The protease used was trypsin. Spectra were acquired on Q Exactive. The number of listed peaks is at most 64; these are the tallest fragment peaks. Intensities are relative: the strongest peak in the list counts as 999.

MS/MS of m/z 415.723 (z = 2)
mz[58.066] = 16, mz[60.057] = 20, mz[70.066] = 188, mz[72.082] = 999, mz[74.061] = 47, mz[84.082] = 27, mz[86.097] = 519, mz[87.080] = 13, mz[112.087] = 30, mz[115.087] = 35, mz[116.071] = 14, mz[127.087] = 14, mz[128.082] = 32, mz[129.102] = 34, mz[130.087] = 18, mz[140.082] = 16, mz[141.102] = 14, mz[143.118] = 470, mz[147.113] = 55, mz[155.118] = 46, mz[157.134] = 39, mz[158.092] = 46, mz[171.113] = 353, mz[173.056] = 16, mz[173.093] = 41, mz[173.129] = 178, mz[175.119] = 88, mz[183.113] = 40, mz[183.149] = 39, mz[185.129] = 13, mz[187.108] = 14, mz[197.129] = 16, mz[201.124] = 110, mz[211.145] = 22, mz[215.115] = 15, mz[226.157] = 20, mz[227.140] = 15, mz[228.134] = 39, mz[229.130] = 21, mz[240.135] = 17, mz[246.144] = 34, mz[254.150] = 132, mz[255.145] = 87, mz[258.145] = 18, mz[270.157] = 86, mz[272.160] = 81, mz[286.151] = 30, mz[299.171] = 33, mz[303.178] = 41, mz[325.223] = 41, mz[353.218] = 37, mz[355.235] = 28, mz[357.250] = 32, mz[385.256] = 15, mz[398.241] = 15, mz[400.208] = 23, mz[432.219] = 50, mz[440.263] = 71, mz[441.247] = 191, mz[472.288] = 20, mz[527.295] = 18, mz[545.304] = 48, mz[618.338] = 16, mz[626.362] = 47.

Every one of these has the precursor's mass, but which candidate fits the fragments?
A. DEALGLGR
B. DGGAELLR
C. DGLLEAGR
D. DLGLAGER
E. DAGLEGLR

It is C, DGLLEAGR. Looking at matched b and y ions, we get 1 for A, 2 for B, 5 for C, 3 for D and 1 for E.

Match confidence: firm, 98%
Peak labels:
| m/z | ion |
|---|---|
| 86.097 | imm. L/I |
| 112.087 | imm. R-NH3 |
| 158.092 | y1-NH3 |
| 173.056 | b2 |
| 175.119 | y1 |
| 215.115 | y2-NH3 |
| 258.145 | a3 |
| 286.151 | y3-NH3 |
| 303.178 | y3 |
| 432.219 | y4 |
| 527.295 | y5-H2O |
| 545.304 | y5 |